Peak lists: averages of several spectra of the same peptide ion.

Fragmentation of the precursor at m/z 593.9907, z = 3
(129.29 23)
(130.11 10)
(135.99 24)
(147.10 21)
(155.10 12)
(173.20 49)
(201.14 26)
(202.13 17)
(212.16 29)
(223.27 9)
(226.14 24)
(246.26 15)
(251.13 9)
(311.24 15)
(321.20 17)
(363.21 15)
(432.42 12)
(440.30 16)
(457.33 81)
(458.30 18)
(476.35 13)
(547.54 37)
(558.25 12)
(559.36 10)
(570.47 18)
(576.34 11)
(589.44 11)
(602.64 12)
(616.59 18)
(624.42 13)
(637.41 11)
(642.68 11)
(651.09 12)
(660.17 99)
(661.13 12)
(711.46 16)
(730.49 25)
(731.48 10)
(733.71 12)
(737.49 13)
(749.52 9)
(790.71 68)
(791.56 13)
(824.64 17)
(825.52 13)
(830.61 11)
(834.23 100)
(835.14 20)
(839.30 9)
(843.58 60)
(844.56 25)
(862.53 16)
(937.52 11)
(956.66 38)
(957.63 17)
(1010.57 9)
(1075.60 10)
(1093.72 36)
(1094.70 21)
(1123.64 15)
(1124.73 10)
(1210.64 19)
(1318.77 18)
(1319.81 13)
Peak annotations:
ion	m/z
y_1	147.10
y_2	246.26
y_4	457.33
y_5	570.47
y_6	730.49
y_7	843.58
y_8	956.66
y_9	1093.72
y_9 2+	547.54
y_11	1318.77
y_11 2+	660.17
y_12 2+	733.71
y_14 2+	790.71
y_15 2+	834.23
b_2	201.14
b_8	824.64
b_9	937.52
b_11	1210.64
a_2	173.20
y_4-NH3 or y_11 3+	440.30
y_4 iso1	458.30
y_6 iso1	731.48
y_7 iso1	844.56
y_8 iso1	957.63
y_9 iso1	1094.70
y_11 iso1	1319.81
Plausible peptides:
1) LSGGFPQHILC[+57.0215]LPNVK [99%]
Mods: carbamidomethylation on C11; Formula: C81H130N22O21S; Calculated mass: 1778.9502 Da; Share of listed intensity explained: 62%; Cleavages seen: 12 of 15; Residues whose order the peaks leave open: P6-Q7, P13-N14

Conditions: The sample originates from Zea mays. Fragmentation = HCD. MS2 resolution: low (0.5 m/z tolerance).